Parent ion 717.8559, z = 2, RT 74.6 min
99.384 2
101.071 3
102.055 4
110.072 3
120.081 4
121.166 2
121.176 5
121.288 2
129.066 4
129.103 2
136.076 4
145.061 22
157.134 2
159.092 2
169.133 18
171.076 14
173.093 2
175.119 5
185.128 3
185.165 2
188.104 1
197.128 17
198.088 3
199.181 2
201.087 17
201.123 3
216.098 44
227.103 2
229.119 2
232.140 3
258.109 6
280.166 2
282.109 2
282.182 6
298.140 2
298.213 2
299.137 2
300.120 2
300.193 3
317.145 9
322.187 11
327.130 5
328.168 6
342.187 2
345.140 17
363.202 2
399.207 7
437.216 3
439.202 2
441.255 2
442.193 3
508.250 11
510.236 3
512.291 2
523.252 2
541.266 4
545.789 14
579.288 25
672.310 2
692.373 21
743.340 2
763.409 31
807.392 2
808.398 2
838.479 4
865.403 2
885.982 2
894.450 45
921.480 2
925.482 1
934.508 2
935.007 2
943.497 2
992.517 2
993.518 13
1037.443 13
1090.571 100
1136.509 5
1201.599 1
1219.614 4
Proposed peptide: SGAEPVMALAADRF
Match probability: 99%
Modifications: none | Calculated monoisotopic mass: 1433.6973 Da | Error: -0.0 ppm | Cleavages seen: 11 of 13 | Source protein: 3-methylmercaptopropionyl-CoA dehydrogenase (Pden_2868, A1B608) | Position in protein: 579-592 | Species: Paracoccus denitrificans | Order taken from the database: S1-G2, R13-F14
Assigned peaks: y2 (322.187) | y3 (437.216) | y4 (508.250) | y5 (579.288) | y6 (692.373) | y7 (763.409) | y8 (894.450) | y9 (993.518) | y10 (1090.571) | y10(2+) (545.789) | y11 (1219.614) | b2 (145.061) | b3 (216.098) | b4 (345.140) | b5 (442.193) | b6 (541.266) | b8 (743.340) | y11-18 (1201.599) | b3-18 (198.088) | b4-18 (327.130) | b6-18 (523.252) | a3 (188.104) | a4 (317.145) | int. GA-28 (101.071) | int. GA (129.066) | int. AL-28 (157.134) | int. PV-28 (169.133) | int. AE-28 (173.093) | int. AL (185.128) | int. PV (197.128) | int. AE (201.087) | int. EP (227.103) | int. GAE (258.109) | int. AEP (298.140) | int. PVM (328.168) | int. PVMA (399.207) | int. PVMAL (512.291) | Imm-E (102.055) | Imm-F (120.081)

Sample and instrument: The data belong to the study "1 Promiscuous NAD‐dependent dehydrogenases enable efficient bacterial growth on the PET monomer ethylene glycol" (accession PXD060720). Derived from Paracoccus denitrificans SD1. Conditions of this sample: material: cells. The digestion used trypsin. Instrument: Orbitrap Exploris 480; fragmentation: HCD.